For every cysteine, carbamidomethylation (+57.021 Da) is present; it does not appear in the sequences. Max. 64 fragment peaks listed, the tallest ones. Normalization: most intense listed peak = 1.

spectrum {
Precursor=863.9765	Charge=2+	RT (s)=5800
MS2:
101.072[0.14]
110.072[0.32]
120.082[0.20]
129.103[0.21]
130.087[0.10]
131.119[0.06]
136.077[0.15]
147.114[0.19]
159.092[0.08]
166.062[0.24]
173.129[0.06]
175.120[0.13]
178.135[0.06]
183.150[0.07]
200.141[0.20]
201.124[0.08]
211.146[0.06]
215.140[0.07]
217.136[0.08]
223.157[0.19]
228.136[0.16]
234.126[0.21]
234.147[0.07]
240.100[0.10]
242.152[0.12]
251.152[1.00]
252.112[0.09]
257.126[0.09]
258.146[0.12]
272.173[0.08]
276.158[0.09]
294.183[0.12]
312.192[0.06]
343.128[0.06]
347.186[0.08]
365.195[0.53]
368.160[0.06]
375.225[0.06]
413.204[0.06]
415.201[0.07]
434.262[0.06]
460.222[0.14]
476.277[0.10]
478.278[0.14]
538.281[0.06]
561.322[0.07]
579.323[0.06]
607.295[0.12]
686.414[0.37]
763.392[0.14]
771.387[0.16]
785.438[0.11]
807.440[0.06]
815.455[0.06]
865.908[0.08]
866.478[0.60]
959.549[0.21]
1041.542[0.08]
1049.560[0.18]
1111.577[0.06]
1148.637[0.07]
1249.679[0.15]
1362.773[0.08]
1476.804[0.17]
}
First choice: LHNITVSFEPLTVEK
P(correct): 99%
Modified residues: none
Calculated mass: 1725.9301 Da
Precursor mass error: +4.8 ppm
Protein match: Faa2-1p (FAA2-1, A0A1D8PHL1)
Residues whose order the peaks leave open: S7-F8, P10-L11
Explained peaks: 110.072 is imm(H); 120.082 is imm(F); 129.103 is y1-H2O; 130.087 is y1-NH3; 147.114 is y1; 173.129 is int. TV-CO; 183.150 is int. PL-CO; 200.141 is int. NI-CO; 201.124 is int. TV; 211.146 is int. PL; 215.140 is int. IT; 223.157 is a2; 228.136 is int. NI; 251.152 is b2; 252.112 is int. HN; 258.146 is y2-H2O; 276.158 is y2; 294.183 is int. PLT-H2O; 312.192 is int. PLT; 347.186 is b3-H2O; 365.195 is b3; 375.225 is y3; 476.277 is y4; 478.278 is b4; 561.322 is b5-H2O; 579.323 is b5; 686.414 is y6; 807.440 is y14 2+; 815.455 is y7; 1041.542 is b9; 1049.560 is y9; 1148.637 is y10; 1249.679 is y11; 1362.773 is y12; 1476.804 is y13

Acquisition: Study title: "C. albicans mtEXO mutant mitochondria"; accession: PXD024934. Sample origin: Candida albicans. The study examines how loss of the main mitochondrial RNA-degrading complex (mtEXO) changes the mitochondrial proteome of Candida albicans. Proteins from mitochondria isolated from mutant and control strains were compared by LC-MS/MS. Recorded for this sample: material: isolated mitochondria; extract: FASP trypsin digest. Digestion of the proteins employed trypsin. Instrument: LTQ Orbitrap Elite; fragmentation: HCD.